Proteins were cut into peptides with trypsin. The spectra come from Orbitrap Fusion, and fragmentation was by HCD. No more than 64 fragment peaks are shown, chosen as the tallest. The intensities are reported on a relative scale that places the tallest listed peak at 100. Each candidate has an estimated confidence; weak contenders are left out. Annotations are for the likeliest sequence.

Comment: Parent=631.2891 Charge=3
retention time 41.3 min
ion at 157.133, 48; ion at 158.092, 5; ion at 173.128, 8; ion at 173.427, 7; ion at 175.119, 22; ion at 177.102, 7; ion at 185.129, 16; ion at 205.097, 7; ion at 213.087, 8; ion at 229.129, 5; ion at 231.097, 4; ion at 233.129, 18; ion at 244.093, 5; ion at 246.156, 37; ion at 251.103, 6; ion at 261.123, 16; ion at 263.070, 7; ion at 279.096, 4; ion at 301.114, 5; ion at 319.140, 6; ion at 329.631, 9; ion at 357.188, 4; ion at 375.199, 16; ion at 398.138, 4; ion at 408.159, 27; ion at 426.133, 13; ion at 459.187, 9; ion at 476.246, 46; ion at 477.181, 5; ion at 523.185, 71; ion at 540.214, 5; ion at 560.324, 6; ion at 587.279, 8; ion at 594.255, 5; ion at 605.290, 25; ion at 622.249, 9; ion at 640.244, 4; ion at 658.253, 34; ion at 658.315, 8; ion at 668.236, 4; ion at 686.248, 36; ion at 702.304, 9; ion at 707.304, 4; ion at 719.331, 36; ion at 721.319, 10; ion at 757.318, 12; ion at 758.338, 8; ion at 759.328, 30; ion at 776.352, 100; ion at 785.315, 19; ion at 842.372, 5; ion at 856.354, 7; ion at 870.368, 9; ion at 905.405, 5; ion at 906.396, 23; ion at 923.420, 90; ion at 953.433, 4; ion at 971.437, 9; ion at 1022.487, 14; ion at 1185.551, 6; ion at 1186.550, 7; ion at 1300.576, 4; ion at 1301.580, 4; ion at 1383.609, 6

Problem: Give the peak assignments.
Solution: y1+ +R (175.119); y2+ +A (246.156); y3+ +E (375.199); y4+ +T (476.246); y5+ +E (605.290); y6+ +N (719.331); y7+ +G (776.352); y8+ +F (923.420); y9+ +V (1022.487); y10+ +Y (1185.551); y11+ +D (1300.576); b2+ +AL (185.129); b6+ (707.304); b7+ +Y (870.368); y1-NH3+ (158.092); y2-NH3+ (229.129); y3-H2O+ (357.188); y5-H2O+ (587.279); y6-NH3+ (702.304); y7-H2O+ (758.338); y7-NH3+ (759.328); y8-H2O+ (905.405); y8-NH3+ (906.396); y12-CH4SO+ (1383.609); a2+ (157.133); a7+ (842.372); FG-CO internal (177.102); FG internal (205.097); ET-H2O internal (213.087); ET internal (231.097); PY-CO internal (233.129); NE internal (244.093); DY-CO internal (251.103); PY internal (261.123); M[Oxidation]D internal (263.070); DY internal (279.096); GNE internal (301.114); FGN internal (319.140); PYM[Oxidation] internal (408.159); YM[Oxidation]D internal (426.133); PYM[Oxidation]D internal (523.185); PYM[Oxidation]DY internal (686.248); PYM[Oxidation]DYV internal (785.315); y10+ M+1 (1186.550); y11+ M+1 (1301.580)

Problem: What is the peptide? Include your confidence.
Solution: ALPYM[Oxidation]DYVFGNETEAR
Estimated confidence: 0.99
Close rivals: none close

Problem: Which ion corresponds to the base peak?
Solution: m/z 776.352: y7+, the last 7 residues (GNETEAR), charge 1+.

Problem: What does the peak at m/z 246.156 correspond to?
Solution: The ion at m/z 246.156 is y2+, corresponding to the last 2 residues (AR), charge 1+.